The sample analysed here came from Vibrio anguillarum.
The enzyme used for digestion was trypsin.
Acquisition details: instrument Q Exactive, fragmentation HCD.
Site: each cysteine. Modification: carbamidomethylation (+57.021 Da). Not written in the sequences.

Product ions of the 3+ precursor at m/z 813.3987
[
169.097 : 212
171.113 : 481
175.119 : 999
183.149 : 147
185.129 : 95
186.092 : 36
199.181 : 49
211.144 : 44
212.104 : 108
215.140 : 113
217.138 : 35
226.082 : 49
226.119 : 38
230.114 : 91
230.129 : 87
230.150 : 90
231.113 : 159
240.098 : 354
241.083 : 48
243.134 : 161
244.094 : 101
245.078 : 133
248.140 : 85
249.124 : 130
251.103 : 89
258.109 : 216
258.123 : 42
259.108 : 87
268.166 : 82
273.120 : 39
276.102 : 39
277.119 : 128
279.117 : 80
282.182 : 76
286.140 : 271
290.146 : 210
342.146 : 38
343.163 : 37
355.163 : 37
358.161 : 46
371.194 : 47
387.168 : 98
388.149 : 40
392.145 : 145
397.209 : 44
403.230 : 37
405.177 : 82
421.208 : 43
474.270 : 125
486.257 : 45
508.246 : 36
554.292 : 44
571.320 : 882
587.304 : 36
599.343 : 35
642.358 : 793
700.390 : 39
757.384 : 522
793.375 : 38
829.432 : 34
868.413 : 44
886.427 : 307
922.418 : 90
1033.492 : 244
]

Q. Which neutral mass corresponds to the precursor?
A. 2437.174 Da, found by subtracting 1.00728 from the m/z and multiplying the difference by 3.

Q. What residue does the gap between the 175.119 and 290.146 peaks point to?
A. With a residue mass of 115.027, aspartate (D) matches the gap of 115.027.

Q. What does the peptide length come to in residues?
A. Number of residues: 21.

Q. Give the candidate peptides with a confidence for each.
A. VADYTKDELLEQFEDAPAIDR
How sure: 99%
Other possibilities: none found

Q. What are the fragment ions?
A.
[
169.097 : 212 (int(AP))
171.113 : 481 (b2)
175.119 : 999 (y1)
183.149 : 147 (n/a)
185.129 : 95 (int(AI))
186.092 : 36 (n/a)
199.181 : 49 (n/a)
211.144 : 44 (n/a)
212.104 : 108 (n/a)
215.140 : 113 (int(EL-CO))
217.138 : 35 (n/a)
226.082 : 49 (n/a)
226.119 : 38 (n/a)
230.114 : 91 (int(EQ-CO))
230.129 : 87 (n/a)
230.150 : 90 (int(TK))
231.113 : 159 (n/a)
240.098 : 354 (int(EQ-H2O))
241.083 : 48 (n/a)
243.134 : 161 (int(EL))
244.094 : 101 (n/a)
245.078 : 133 (int(DE))
248.140 : 85 (n/a)
249.124 : 130 (int(FE-CO))
251.103 : 89 (n/a)
258.109 : 216 (int(EQ))
258.123 : 42 (n/a)
259.108 : 87 (int(FE-H2O))
268.166 : 82 (n/a)
273.120 : 39 (y2-NH3)
276.102 : 39 (n/a)
277.119 : 128 (int(FE))
279.117 : 80 (n/a)
282.182 : 76 (int(PAI))
286.140 : 271 (b3)
290.146 : 210 (y2)
342.146 : 38 (n/a)
343.163 : 37 (n/a)
355.163 : 37 (int(DAPA))
358.161 : 46 (int(DEL))
371.194 : 47 (int(LEQ))
387.168 : 98 (int(EQF-H2O))
388.149 : 40 (n/a)
392.145 : 145 (int(FED))
397.209 : 44 (int(PAID))
403.230 : 37 (y3)
405.177 : 82 (int(EQF))
421.208 : 43 (n/a)
474.270 : 125 (y4)
486.257 : 45 (int(KDEL))
508.246 : 36 (y9-H2O^2)
554.292 : 44 (y5-NH3)
571.320 : 882 (y5)
587.304 : 36 (n/a)
599.343 : 35 (n/a)
642.358 : 793 (y6)
700.390 : 39 (n/a)
757.384 : 522 (y7)
793.375 : 38 (b7)
829.432 : 34 (n/a)
868.413 : 44 (y8-H2O)
886.427 : 307 (y8)
922.418 : 90 (b8)
1033.492 : 244 (y9)
]

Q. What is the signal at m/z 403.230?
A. The annotation at m/z 403.230 is y3, which stands for the last 3 residues (IDR), charge 1+.

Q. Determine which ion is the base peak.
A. m/z 175.119 corresponds to y1, i.e. the last residue (R), charge 1+.

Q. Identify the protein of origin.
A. Type VI secretion system contractile sheath large subunit (tssC, A0AAW4AG65), residues 114 to 134.

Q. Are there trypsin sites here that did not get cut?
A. 1, after K6.